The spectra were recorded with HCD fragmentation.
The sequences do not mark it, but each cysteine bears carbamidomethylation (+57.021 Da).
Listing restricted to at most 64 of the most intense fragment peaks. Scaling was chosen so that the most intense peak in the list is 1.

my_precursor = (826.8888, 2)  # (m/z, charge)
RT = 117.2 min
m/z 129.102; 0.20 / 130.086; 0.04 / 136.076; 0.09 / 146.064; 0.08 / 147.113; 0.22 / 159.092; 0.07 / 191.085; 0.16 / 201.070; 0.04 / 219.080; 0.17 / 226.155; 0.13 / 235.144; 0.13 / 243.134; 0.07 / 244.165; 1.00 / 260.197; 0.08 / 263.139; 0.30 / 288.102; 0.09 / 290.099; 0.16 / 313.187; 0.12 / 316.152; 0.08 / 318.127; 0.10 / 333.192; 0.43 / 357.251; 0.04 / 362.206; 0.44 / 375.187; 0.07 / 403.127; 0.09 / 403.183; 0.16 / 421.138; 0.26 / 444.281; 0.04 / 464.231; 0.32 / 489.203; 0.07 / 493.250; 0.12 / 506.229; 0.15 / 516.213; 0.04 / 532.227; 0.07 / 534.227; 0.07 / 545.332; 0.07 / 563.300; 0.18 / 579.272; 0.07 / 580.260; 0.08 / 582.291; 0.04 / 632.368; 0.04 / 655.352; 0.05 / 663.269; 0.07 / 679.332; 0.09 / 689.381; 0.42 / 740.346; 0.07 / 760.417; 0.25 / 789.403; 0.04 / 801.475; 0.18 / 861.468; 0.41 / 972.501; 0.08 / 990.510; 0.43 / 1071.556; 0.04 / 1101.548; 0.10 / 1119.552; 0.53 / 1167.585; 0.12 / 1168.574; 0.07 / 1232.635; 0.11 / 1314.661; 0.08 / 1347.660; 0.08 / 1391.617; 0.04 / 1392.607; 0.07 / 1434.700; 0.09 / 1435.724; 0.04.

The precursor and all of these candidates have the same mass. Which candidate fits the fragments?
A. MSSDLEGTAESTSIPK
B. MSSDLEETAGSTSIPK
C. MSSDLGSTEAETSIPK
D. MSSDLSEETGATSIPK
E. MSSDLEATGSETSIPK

Answer: B
Ion matches (b and y): 15 for A, 18 for B, 12 for C, 12 for D and 14 for E.

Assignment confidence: 99%
Peak labels: 129.10: y1-H2O, 130.09: y1-NH3, 147.11: y1, 191.09: a2, 201.07: b2-H2O, 219.08: b2, 226.16: y2-H2O, 243.13: LE internal, 244.17: y2, 288.10: b3-H2O, 290.10: SSD internal, 316.15: SDL internal, 357.25: y3, 403.13: b4-H2O, 403.18: SSDL internal, 421.14: b4, 444.28: y4, 506.23: a5, 516.21: b5-H2O, 534.23: b5, 545.33: y5, 632.37: y6, 663.27: b6, 689.38: y7, 760.42: y8, 861.47: y9, 972.50: y10-H2O, 990.51: y10, 1101.55: y11-H2O, 1119.55: y11, 1232.64: y12, 1347.66: y13, 1434.70: y14